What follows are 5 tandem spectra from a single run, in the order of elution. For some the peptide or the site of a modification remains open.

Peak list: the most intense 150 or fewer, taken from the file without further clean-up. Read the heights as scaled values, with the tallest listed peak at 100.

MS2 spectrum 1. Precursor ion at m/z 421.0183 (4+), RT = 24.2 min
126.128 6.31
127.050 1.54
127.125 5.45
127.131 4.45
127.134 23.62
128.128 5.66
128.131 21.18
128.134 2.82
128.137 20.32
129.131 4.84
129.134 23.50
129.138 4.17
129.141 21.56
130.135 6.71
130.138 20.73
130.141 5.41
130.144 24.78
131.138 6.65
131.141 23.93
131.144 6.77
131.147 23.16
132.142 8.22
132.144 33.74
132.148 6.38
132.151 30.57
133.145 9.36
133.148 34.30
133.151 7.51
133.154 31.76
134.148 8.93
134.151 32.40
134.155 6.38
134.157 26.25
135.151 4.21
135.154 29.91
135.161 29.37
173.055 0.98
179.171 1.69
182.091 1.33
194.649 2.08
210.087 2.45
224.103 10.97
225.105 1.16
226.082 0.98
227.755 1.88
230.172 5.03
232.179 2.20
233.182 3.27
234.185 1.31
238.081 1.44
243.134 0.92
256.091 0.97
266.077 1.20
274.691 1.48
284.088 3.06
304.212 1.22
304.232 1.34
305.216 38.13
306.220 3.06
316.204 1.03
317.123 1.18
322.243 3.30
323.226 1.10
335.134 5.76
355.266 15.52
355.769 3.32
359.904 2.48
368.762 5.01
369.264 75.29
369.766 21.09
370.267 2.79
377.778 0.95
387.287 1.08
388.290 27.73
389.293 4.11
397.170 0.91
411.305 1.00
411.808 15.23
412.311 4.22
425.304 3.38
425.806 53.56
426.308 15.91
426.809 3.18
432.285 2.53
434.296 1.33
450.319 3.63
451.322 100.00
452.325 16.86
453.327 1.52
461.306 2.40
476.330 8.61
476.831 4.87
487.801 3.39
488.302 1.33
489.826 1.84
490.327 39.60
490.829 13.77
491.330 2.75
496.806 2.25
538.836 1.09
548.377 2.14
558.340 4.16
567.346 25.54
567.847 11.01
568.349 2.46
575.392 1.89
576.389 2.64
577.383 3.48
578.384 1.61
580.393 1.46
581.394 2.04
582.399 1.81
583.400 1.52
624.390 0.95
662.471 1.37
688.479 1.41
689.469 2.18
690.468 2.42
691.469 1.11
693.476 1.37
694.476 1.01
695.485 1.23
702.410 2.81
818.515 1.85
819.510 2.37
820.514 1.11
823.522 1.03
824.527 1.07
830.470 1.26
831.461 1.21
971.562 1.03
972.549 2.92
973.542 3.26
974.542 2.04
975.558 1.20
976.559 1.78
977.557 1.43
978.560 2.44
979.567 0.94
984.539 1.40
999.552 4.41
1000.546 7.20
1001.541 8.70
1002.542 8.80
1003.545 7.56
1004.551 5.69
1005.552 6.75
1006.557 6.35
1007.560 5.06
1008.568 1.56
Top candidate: (+304.21)-K(+304.21)LED(-18.01)GPK(+304.21), 90%
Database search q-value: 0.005
Annotated peaks: 126.128 = tag reporter | 127.125 = tag reporter | 127.131 = tag reporter | 127.134 = tag reporter | 128.128 = tag reporter | 128.131 = tag reporter | 128.134 = tag reporter | 128.137 = tag reporter | 129.131 = tag reporter | 129.134 = tag reporter | 129.138 = tag reporter | 129.141 = tag reporter | 130.135 = tag reporter | 130.138 = tag reporter | 130.141 = tag reporter | 130.144 = tag reporter | 131.138 = tag reporter | 131.141 = tag reporter | 131.144 = tag reporter | 131.147 = tag reporter | 132.142 = tag reporter | 132.144 = tag reporter | 132.148 = tag reporter | 132.151 = tag reporter | 133.145 = tag reporter | 133.148 = tag reporter | 133.151 = tag reporter | 133.154 = tag reporter | 134.148 = tag reporter | 134.151 = tag reporter | 134.155 = tag reporter | 134.157 = tag reporter | 135.151 = tag reporter | 135.154 = tag reporter | 135.161 = tag reporter | 243.134 = int. LE | 266.077 = int. ED(-18.01)G-H2O | 274.691 = y2^2+ | 284.088 = int. ED(-18.01)G | 305.216 = tag ion | 306.220 = tag ion iso1 | 369.264 = b1^2+ | 369.766 = b1^2+ iso1 | 370.267 = b1^2+ iso2 | 425.806 = b2^2+ | 426.308 = b2^2+ iso1 | 426.809 = b2^2+ iso2 | 434.296 = y1-NH3 | 451.322 = y1 | 452.325 = y1 iso1 | 453.327 = y1 iso2 | 490.327 = b3^2+ | 490.829 = b3^2+ iso1 | 491.330 = b3^2+ iso2 | 538.836 = b4^2+ | 548.377 = y2 | 558.340 = b5-H2O^2+ | 567.346 = b5^2+ | 567.847 = b5^2+ iso1 | 568.349 = b5^2+ iso2 | 702.410 = y4 | 831.461 = y5

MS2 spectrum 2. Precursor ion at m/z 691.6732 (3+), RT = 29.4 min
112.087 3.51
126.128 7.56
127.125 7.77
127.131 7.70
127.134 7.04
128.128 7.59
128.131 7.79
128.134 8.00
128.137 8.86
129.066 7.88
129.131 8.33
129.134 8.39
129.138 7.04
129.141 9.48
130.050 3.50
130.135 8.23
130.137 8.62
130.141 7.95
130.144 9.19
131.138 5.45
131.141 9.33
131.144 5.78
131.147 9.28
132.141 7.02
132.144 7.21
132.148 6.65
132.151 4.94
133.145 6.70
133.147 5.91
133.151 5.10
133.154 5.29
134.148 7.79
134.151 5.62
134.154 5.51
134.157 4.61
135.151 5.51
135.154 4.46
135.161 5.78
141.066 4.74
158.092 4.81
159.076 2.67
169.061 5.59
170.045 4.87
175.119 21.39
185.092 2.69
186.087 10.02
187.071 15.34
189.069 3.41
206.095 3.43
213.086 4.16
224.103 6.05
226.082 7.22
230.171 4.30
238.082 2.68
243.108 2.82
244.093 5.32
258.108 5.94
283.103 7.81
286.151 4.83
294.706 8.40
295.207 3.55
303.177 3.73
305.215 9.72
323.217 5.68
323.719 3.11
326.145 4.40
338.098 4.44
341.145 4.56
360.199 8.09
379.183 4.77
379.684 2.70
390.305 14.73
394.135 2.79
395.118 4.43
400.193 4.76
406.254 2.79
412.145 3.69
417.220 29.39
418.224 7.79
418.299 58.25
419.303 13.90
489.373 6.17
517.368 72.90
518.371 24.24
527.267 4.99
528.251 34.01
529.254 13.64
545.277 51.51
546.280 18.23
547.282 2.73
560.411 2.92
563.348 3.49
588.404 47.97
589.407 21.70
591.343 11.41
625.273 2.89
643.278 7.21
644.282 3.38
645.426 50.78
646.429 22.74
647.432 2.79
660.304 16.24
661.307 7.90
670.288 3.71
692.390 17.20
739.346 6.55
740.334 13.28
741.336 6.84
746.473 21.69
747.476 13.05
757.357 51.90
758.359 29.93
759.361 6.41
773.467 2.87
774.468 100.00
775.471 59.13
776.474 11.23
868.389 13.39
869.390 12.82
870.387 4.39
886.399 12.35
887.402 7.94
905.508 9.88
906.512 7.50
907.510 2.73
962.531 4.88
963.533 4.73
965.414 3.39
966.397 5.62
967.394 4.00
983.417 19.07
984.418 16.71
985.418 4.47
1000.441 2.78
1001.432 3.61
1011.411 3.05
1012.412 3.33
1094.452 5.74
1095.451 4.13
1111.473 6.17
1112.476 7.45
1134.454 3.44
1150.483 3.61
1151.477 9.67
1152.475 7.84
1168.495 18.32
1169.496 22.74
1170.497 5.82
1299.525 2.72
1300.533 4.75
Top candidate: (+304.21)-LVAGEMGQN(-17.03)EPDQGGQR, 70%; else something else, 30%
Annotated peaks: 112.087 = immonium R-NH3 | 126.128 = tag reporter | 127.125 = tag reporter | 127.131 = tag reporter | 127.134 = tag reporter | 128.128 = tag reporter | 128.131 = tag reporter | 128.134 = tag reporter | 128.137 = tag reporter | 129.066 = int. AG | 129.131 = tag reporter | 129.134 = tag reporter | 129.138 = tag reporter | 129.141 = tag reporter | 130.135 = tag reporter | 130.137 = tag reporter | 130.141 = tag reporter | 130.144 = tag reporter | 131.138 = tag reporter | 131.141 = tag reporter | 131.144 = tag reporter | 131.147 = tag reporter | 132.141 = tag reporter | 132.144 = tag reporter | 132.148 = tag reporter | 132.151 = tag reporter | 133.145 = tag reporter | 133.147 = tag reporter | 133.151 = tag reporter | 133.154 = tag reporter | 134.148 = tag reporter | 134.151 = tag reporter | 134.154 = tag reporter | 134.157 = tag reporter | 135.151 = tag reporter | 135.154 = tag reporter | 135.161 = tag reporter | 158.092 = y1-NH3 | 159.076 = int. GE-CO | 169.061 = int. GE-H2O | 175.119 = y1 | 185.092 = int. PD-CO | 186.087 = int. GQ | 187.071 = int. GE | 189.069 = int. MG | 213.086 = int. PD | 226.082 = int. QN(-17.03) | 243.108 = int. QGG | 244.093 = int. DQ | 258.108 = int. AGE | 283.103 = int. GQN(-17.03) | 286.151 = y2-NH3 | 303.177 = y2 | 305.215 = tag ion | 341.145 = int. PDQ | 360.199 = y3 | 379.183 = y7^2+ | 379.684 = y7^2+ iso1 | 390.305 = a1 | 400.193 = y4-NH3 | 412.145 = int. GQN(-17.03)E | 417.220 = y4 | 418.224 = y4 iso1 | 418.299 = b1 | 419.303 = b1 iso1 | 489.373 = a2 | 517.368 = b2 | 518.371 = b2 iso1 | 528.251 = y5-NH3 | 529.254 = y5-NH3 iso1 | 545.277 = y5 | 546.280 = y5 iso1 | 547.282 = y5 iso2 | 560.411 = a3 | 588.404 = b3 | 589.407 = b3 iso1 | 643.278 = y6-NH3 | 644.282 = y6-NH3 iso1 | 645.426 = b4 | 646.429 = b4 iso1 | 647.432 = b4 iso2 | 660.304 = y6 | 661.307 = y6 iso1 | 739.346 = y7-H2O | 740.334 = y7-NH3 | 741.336 = y7-NH3 iso1 | 746.473 = a5 | 747.476 = a5 iso1 | 757.357 = y7 | 758.359 = y7 iso1 | 759.361 = y7 iso2 | 774.468 = b5 | 775.471 = b5 iso1 | 776.474 = b5 iso2 | 868.389 = y8-H2O | 869.390 = y8-H2O iso1 | 870.387 = y8-H2O iso2 | 886.399 = y8 | 887.402 = y8 iso1 | 905.508 = b6 | 906.512 = b6 iso1 | 907.510 = b6 iso2 | 962.531 = b7 | 963.533 = b7 iso1 | 965.414 = y9-H2O | 966.397 = y9-NH3 | 967.394 = y9-NH3 iso1 | 983.417 = y9 | 984.418 = y9 iso1 | 985.418 = y9 iso2 | 1094.452 = y10-NH3 | 1095.451 = y10-NH3 iso1 | 1111.473 = y10 | 1112.476 = y10 iso1 | 1150.483 = y11-H2O | 1151.477 = y11-NH3 | 1152.475 = y11-NH3 iso1 | 1168.495 = y11 | 1169.496 = y11 iso1 | 1170.497 = y11 iso2 | 1299.525 = y12

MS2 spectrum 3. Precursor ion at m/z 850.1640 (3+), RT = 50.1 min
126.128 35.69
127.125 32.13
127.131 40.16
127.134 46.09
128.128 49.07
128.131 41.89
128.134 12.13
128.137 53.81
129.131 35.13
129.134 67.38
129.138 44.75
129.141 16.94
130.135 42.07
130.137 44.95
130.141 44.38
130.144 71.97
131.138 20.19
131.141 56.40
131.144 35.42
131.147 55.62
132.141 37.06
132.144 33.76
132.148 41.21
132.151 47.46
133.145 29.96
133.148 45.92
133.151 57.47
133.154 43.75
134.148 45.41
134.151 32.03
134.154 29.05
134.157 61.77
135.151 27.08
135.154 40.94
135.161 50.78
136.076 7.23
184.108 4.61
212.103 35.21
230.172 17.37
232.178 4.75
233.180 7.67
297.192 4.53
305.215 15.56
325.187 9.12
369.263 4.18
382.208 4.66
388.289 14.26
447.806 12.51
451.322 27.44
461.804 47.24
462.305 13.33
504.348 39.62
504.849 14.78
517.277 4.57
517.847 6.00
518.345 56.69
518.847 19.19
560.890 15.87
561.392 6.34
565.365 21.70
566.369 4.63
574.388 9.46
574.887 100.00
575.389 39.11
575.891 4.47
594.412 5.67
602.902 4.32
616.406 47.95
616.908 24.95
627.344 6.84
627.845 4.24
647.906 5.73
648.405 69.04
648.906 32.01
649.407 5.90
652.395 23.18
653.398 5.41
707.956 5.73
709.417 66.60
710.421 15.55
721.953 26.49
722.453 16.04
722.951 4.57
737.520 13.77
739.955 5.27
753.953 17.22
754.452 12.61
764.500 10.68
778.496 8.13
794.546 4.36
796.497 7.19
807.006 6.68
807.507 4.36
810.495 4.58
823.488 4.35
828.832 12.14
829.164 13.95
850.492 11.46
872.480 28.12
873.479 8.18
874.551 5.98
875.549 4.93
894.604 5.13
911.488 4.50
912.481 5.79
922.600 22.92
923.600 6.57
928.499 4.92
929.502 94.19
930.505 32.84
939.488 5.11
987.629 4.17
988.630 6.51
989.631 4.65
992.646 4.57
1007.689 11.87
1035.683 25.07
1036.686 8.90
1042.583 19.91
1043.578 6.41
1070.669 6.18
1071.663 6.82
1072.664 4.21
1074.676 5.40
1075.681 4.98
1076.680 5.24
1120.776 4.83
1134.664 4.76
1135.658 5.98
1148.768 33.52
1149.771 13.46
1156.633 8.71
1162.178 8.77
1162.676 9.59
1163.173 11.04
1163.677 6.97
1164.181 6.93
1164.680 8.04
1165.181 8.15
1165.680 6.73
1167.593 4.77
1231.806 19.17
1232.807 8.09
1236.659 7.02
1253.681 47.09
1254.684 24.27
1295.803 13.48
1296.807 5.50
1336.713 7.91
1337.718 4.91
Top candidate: (+304.21)-K(+304.21)GQILM(+15.99)PNIGYGSNK(+304.21), 99%
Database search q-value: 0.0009 | From protein: Large ribosomal subunit protein eL32 (RPL32, P62910) | Location: 50-64
Annotated peaks: 126.128 = tag reporter | 127.125 = tag reporter | 127.131 = tag reporter | 127.134 = tag reporter | 128.128 = tag reporter | 128.131 = tag reporter | 128.134 = tag reporter | 128.137 = tag reporter | 129.131 = tag reporter | 129.134 = tag reporter | 129.138 = tag reporter | 129.141 = tag reporter | 130.135 = tag reporter | 130.137 = tag reporter | 130.141 = tag reporter | 130.144 = tag reporter | 131.138 = tag reporter | 131.141 = tag reporter | 131.144 = tag reporter | 131.147 = tag reporter | 132.141 = tag reporter | 132.144 = tag reporter | 132.148 = tag reporter | 132.151 = tag reporter | 133.145 = tag reporter | 133.148 = tag reporter | 133.151 = tag reporter | 133.154 = tag reporter | 134.148 = tag reporter | 134.151 = tag reporter | 134.154 = tag reporter | 134.157 = tag reporter | 135.151 = tag reporter | 135.154 = tag reporter | 135.161 = tag reporter | 136.076 = immonium Y | 184.108 = int. PN-CO | 212.103 = int. PN | 305.215 = tag ion | 325.187 = int. PNI | 369.263 = b1^2+ | 382.208 = int. PNIG | 451.322 = y1 | 461.804 = b3^2+ | 462.305 = b3^2+ iso1 | 518.345 = b4^2+ | 518.847 = b4^2+ iso1 | 565.365 = y2 | 566.369 = y2 iso1 | 574.887 = b5^2+ | 575.389 = b5^2+ iso1 | 575.891 = b5^2+ iso2 | 627.344 = y9^2+ | 627.845 = y9^2+ iso1 | 648.405 = b6^2+ | 648.906 = b6^2+ iso1 | 649.407 = b6^2+ iso2 | 652.395 = y3 | 653.398 = y3 iso1 | 709.417 = y4 | 710.421 = y4 iso1 | 737.520 = b1 | 753.953 = b8^2+ | 754.452 = b8^2+ iso1 | 794.546 = b2 | 810.495 = b9^2+ | 828.832 = parent-CH4SO^3+ | 829.164 = parent-CH4SO^3+ iso1 | 872.480 = y5 | 873.479 = y5 iso1 | 894.604 = a3 | 911.488 = y6-H2O | 912.481 = y6-NH3 | 922.600 = b3 | 923.600 = b3 iso1 | 929.502 = y6 | 930.505 = y6 iso1 | 1007.689 = a4 | 1035.683 = b4 | 1036.686 = b4 iso1 | 1042.583 = y7 | 1043.578 = y7 iso1 | 1120.776 = a5 | 1148.768 = b5 | 1149.771 = b5 iso1 | 1156.633 = y8 | 1231.806 = b6-CH4SO | 1232.807 = b6-CH4SO iso1 | 1236.659 = y9-NH3 | 1253.681 = y9 | 1254.684 = y9 iso1 | 1295.803 = b6 | 1296.807 = b6 iso1 | 1336.713 = y10-CH4SO | 1337.718 = y10-CH4SO iso1

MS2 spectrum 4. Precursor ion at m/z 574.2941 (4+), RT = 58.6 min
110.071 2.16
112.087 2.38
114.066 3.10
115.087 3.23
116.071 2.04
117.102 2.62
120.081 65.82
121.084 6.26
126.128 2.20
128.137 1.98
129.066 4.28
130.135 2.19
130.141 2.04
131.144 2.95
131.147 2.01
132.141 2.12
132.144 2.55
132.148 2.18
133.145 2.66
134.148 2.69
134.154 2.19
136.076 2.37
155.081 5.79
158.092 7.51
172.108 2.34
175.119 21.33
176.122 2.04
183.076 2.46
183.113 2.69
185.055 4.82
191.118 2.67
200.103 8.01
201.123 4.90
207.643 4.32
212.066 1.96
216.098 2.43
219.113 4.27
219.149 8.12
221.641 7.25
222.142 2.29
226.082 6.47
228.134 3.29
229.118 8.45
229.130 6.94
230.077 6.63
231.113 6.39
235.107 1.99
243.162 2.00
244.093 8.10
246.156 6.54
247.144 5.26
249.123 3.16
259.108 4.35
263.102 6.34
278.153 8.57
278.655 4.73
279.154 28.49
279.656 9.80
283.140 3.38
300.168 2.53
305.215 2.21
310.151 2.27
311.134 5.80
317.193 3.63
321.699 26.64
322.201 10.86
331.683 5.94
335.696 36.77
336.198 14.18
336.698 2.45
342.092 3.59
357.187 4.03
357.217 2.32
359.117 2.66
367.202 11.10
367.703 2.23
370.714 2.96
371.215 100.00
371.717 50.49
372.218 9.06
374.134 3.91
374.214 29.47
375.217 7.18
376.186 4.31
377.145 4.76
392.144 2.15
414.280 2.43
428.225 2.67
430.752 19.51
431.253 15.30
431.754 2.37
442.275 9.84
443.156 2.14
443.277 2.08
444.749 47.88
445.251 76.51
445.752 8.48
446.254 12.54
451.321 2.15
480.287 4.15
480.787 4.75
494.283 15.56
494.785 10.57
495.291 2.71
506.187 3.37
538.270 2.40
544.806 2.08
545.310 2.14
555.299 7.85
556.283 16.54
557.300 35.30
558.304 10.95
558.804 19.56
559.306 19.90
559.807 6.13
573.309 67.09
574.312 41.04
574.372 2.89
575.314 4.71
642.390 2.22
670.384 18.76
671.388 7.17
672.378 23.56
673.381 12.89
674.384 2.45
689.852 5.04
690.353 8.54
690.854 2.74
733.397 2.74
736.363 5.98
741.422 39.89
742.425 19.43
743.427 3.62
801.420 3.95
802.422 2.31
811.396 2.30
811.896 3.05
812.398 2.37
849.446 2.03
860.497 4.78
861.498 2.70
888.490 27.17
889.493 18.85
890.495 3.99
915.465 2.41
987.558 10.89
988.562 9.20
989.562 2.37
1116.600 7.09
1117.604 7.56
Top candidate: (+304.21)-HDIAFVEFDNEVQAGAAR selected as M+1, 99%
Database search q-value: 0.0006 | From protein: U1 small nuclear ribonucleoprotein A (SNRPA, P09012) | Location: 244-261
Annotated peaks: 110.071 = immonium H | 112.087 = immonium R-NH3 | 120.081 = immonium F | 121.084 = immonium F iso1 | 126.128 = tag reporter | 128.137 = tag reporter | 129.066 = int. AG | 130.135 = tag reporter | 130.141 = tag reporter | 131.144 = tag reporter | 131.147 = tag reporter | 132.141 = tag reporter | 132.144 = tag reporter | 132.148 = tag reporter | 133.145 = tag reporter | 134.148 = tag reporter | 134.154 = tag reporter | 158.092 = y1-NH3 | 172.108 = int. QA-CO | 175.119 = y1 | 176.122 = y1 iso1 | 191.118 = int. AF-CO | 200.103 = int. QA | 201.123 = int. DI-CO | 216.098 = int. NE-CO | 219.113 = int. AF | 219.149 = int. FV-CO | 221.641 = b1^2+ | 222.142 = b1^2+ iso1 | 226.082 = int. NE-H2O | 228.134 = int. VQ | 229.118 = int. DI | 229.130 = y2-NH3 | 230.077 = int. DN | 235.107 = int. FD-CO | 244.093 = int. NE | 246.156 = y2 | 247.144 = int. FV | 263.102 = int. FD | 279.154 = b2^2+ | 279.656 = b2^2+ iso1 | 300.168 = y3-NH3 | 305.215 = tag ion | 317.193 = y3 | 335.696 = b3^2+ | 336.198 = b3^2+ iso1 | 336.698 = b3^2+ iso2 | 357.187 = y4-NH3 | 359.117 = int. DNE | 371.215 = b4^2+ | 371.717 = b4^2+ iso1 | 372.218 = b4^2+ iso2 | 374.134 = int. EFD-H2O | 374.214 = y4 | 375.217 = y4 iso1 | 376.186 = int. FVE | 377.145 = int. FDN | 392.144 = int. EFD | 414.280 = a1 | 428.225 = y5-NH3 | 442.275 = b1 | 443.277 = b1 iso1 | 444.749 = b5^2+ | 445.251 = y5 | 446.254 = y5 iso1 | 494.283 = b6^2+ | 494.785 = b6^2+ iso1 | 506.187 = int. EFDN | 556.283 = y6-NH3 | 557.300 = b2 | 558.304 = b2 iso1 | 558.804 = b7^2+ | 559.306 = b7^2+ iso1 | 559.807 = b7^2+ iso2 | 642.390 = a3 | 670.384 = b3 | 671.388 = b3 iso1 | 672.378 = y7 | 673.381 = y7 iso1 | 674.384 = y7 iso2 | 689.852 = b9^2+ | 690.353 = b9^2+ iso1 | 690.854 = b9^2+ iso2 | 741.422 = b4 | 742.425 = b4 iso1 | 743.427 = b4 iso2 | 801.420 = y8 | 802.422 = y8 iso1 | 811.396 = b11^2+ | 811.896 = b11^2+ iso1 | 812.398 = b11^2+ iso2 | 860.497 = a5 | 861.498 = a5 iso1 | 888.490 = b5 | 889.493 = b5 iso1 | 890.495 = b5 iso2 | 915.465 = y9 | 987.558 = b6 | 988.562 = b6 iso1 | 989.562 = b6 iso2 | 1116.600 = b7 | 1117.604 = b7 iso1

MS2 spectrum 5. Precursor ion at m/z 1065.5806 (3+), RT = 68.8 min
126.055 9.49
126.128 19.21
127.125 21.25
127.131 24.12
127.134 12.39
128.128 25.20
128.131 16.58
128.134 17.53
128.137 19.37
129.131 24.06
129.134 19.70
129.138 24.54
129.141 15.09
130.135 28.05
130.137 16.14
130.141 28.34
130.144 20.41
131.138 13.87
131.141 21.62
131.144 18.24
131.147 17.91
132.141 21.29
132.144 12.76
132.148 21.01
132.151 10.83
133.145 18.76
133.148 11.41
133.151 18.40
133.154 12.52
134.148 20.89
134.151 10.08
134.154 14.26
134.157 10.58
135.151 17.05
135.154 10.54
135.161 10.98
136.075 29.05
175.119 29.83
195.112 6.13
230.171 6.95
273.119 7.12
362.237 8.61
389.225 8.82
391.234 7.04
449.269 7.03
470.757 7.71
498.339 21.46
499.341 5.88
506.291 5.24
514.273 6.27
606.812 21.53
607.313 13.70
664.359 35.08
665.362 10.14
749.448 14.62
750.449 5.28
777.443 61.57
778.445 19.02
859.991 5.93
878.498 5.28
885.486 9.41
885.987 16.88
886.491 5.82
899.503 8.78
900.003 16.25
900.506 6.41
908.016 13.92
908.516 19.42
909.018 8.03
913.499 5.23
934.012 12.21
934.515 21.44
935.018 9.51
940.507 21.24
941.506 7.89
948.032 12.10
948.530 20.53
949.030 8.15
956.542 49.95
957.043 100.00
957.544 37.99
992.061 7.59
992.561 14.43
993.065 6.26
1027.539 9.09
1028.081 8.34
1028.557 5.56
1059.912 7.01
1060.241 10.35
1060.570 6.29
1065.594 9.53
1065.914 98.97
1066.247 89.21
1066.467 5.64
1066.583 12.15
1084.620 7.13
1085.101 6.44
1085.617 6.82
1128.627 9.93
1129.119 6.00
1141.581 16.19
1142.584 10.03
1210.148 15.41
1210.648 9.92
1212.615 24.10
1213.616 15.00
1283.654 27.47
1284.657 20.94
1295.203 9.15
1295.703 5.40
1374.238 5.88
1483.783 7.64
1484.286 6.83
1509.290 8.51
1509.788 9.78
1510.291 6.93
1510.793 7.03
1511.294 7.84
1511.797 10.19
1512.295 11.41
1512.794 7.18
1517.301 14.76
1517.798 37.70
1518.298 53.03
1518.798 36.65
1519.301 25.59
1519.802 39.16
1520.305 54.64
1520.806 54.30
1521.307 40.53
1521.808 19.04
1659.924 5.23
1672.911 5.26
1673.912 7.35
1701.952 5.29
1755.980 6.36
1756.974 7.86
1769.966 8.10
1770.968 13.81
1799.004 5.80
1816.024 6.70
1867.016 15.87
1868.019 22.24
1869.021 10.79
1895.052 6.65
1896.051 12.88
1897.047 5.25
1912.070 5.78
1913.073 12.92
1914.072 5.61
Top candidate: (+304.21)-GSGTGIYSNAAPPPVTYQGNLYR(+28.03)PLLR, 55%; else something else, 45%
Annotated peaks: 126.128 = tag reporter | 127.125 = tag reporter | 127.131 = tag reporter | 127.134 = tag reporter | 128.128 = tag reporter | 128.131 = tag reporter | 128.134 = tag reporter | 128.137 = tag reporter | 129.131 = tag reporter | 129.134 = tag reporter | 129.138 = tag reporter | 129.141 = tag reporter | 130.135 = tag reporter | 130.137 = tag reporter | 130.141 = tag reporter | 130.144 = tag reporter | 131.138 = tag reporter | 131.141 = tag reporter | 131.144 = tag reporter | 131.147 = tag reporter | 132.141 = tag reporter | 132.144 = tag reporter | 132.148 = tag reporter | 132.151 = tag reporter | 133.145 = tag reporter | 133.148 = tag reporter | 133.151 = tag reporter | 133.154 = tag reporter | 134.148 = tag reporter | 134.151 = tag reporter | 134.154 = tag reporter | 134.157 = tag reporter | 135.151 = tag reporter | 135.154 = tag reporter | 135.161 = tag reporter | 136.075 = immonium Y | 175.119 = y1 | 273.119 = int. SNA | 362.237 = b1 | 391.234 = int. PPPV | 449.269 = b2 | 498.339 = y4 | 499.341 = y4 iso1 | 506.291 = b3 | 664.359 = b5 | 665.362 = b5 iso1 | 749.448 = a6 | 750.449 = a6 iso1 | 777.443 = b6 | 778.445 = b6 iso1 | 899.503 = y15-NH3^2+ | 900.003 = y15-NH3^2+ iso1 | 900.506 = y15-NH3^2+ iso2 | 908.016 = y15^2+ | 908.516 = y15^2+ iso1 | 909.018 = y15^2+ iso2 | 940.507 = b7 | 941.506 = b7 iso1 | 948.032 = y16-NH3^2+ | 948.530 = y16-NH3^2+ iso1 | 949.030 = y16-NH3^2+ iso2 | 956.542 = y16^2+ | 957.043 = y16^2+ iso1 | 957.544 = y16^2+ iso2 | 992.061 = y17^2+ | 992.561 = y17^2+ iso1 | 993.065 = y17^2+ iso2 | 1027.539 = b8 | 1059.912 = parent-NH3^3+ | 1060.241 = parent-NH3^3+ iso1 | 1060.570 = parent-NH3^3+ iso2 | 1141.581 = b9 | 1142.584 = b9 iso1 | 1212.615 = b10 | 1213.616 = b10 iso1 | 1283.654 = b11 | 1284.657 = b11 iso1 | 1895.052 = y16-NH3 | 1896.051 = y16-NH3 iso1 | 1897.047 = y16-NH3 iso2 | 1912.070 = y16 | 1913.073 = y16 iso1 | 1914.072 = y16 iso2

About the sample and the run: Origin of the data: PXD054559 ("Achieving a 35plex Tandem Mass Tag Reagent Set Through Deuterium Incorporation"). Organism of origin: Homo sapiens. Experimental condition: material: cells. The peptides result from digestion with trypsin. Acquired with HCD fragmentation.